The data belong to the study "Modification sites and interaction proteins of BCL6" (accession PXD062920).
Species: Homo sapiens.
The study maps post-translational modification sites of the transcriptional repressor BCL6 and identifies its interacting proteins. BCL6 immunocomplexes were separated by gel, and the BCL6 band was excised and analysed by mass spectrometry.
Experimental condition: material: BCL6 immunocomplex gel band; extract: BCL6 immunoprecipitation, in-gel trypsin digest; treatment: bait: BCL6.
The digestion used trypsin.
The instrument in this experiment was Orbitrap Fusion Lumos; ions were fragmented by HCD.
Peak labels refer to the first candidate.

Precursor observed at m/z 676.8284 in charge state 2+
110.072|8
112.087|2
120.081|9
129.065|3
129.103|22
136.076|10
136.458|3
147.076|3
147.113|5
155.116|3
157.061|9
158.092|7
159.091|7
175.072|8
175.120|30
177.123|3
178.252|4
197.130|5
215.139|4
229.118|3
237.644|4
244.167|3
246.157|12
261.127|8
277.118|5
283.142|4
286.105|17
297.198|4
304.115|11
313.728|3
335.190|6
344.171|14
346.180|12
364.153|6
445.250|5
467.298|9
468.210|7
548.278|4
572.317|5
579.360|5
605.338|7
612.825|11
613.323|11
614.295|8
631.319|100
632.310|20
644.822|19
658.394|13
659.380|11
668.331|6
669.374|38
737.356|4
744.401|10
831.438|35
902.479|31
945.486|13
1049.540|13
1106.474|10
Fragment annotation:
ion	m/z
y1	175.120
y6	631.319
y7	744.401
y8	831.438
y9	902.479
y10	1049.540
b2	175.072
b3	304.115
y1-NH3	158.092
y6-NH3	614.295
b2-H2O	157.061
b3-H2O	286.105
a2	147.076
int. EF	277.118
int. PAN	283.142
int. SEF	364.153
imm. R-NH3	112.087
imm. F	120.081
Peptide: SSEFASIPANSSR
Match confidence: confident, 99%
Modifications: none
Monoisotopic mass: 1351.6368 Da
Mass error: +4.0 ppm
Intensity explained: 47%
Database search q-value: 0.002
Source protein: G2 and S phase-expressed protein 1 (GTSE1, Q9NYZ3)
Measured neutral mass: 1351.642 Da
Residues whose order the peaks leave open: P8-S12